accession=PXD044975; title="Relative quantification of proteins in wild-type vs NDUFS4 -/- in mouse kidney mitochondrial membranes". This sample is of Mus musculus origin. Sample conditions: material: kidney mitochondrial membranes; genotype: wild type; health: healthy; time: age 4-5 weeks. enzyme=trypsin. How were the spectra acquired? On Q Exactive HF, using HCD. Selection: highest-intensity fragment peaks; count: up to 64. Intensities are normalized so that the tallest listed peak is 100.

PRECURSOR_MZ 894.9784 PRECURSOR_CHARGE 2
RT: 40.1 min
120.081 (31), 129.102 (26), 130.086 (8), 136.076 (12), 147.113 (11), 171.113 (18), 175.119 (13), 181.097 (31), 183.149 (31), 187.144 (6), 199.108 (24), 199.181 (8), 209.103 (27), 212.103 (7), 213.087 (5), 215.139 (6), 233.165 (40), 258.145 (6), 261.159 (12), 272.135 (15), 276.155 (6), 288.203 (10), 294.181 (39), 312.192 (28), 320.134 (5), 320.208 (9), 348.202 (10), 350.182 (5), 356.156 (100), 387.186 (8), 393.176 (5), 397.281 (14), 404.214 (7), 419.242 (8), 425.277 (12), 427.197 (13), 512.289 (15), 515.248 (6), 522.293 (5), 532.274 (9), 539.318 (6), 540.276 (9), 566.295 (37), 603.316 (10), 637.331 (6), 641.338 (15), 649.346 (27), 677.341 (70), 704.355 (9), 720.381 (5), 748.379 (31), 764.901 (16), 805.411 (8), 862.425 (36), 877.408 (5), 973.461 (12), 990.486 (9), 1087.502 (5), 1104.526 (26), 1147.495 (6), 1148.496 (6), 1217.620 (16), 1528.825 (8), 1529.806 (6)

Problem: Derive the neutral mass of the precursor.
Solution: Evaluating 2 × (m/z − 1.00728) gives 1787.942 Da.

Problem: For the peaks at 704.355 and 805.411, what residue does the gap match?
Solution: Spacing 101.056 -> threonine (T), residue mass 101.048.

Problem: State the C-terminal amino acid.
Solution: K = lysine.

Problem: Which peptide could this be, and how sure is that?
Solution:
  FIPTLLNQGTTAQQEK - high

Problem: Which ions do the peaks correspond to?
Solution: imm. F (120.08) | y1-H2O (129.10) | y1-NH3 (130.09) | y1 (147.11) | a2 (233.17) | y2-H2O (258.15) | b2 (261.16) | y2 (276.16) | IPT-H2O internal (294.18) | IPT internal (312.19) | y3-NH3 (387.19) | y3 (404.21) | IPTL internal (425.28) | y4-NH3 (515.25) | y4 (532.27) | PTLLN internal (539.32) | y5 (603.32) | y6 (704.36) | y14²⁺ (764.90) | y7 (805.41) | y8 (862.43) | y9-NH3 (973.46) | y9 (990.49) | y10-NH3 (1087.50) | y10 (1104.53) | y11 (1217.62)

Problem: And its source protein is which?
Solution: Peroxisomal acyl-coenzyme A oxidase 1 (Acox1, Q9R0H0), residues 107 to 122.

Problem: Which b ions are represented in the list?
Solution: b2.